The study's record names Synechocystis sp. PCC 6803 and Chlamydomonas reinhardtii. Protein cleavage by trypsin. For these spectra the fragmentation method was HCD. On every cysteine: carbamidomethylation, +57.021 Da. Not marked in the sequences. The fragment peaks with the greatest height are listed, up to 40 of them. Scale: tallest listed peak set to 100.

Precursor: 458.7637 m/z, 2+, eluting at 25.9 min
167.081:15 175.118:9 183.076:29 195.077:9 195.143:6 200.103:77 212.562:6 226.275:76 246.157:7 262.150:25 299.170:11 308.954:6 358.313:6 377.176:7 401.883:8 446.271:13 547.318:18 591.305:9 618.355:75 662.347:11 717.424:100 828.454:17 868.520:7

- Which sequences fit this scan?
  QAVALATSR
Conf.: 0.90
Other contenders: AQVALATSR (prob. 0.05)
The peaks leave doubt about the order of one residue pair.

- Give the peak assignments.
  175.118,y(1)+
262.150,y(2)+
547.318,y(5)+
618.355,y(6)+
717.424,y(7)+
200.103,b(2)+
299.170,b(3)+
183.076,b(2)-NH3+

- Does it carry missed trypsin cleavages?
  Missed cleavages: none.

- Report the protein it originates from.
  Pyrrolo-quinoline quinone repeat domain-containing protein (CHLRE_17g736300v5, A0A2K3CRE7, Chlamydomonas reinhardtii), residues 795 to 803.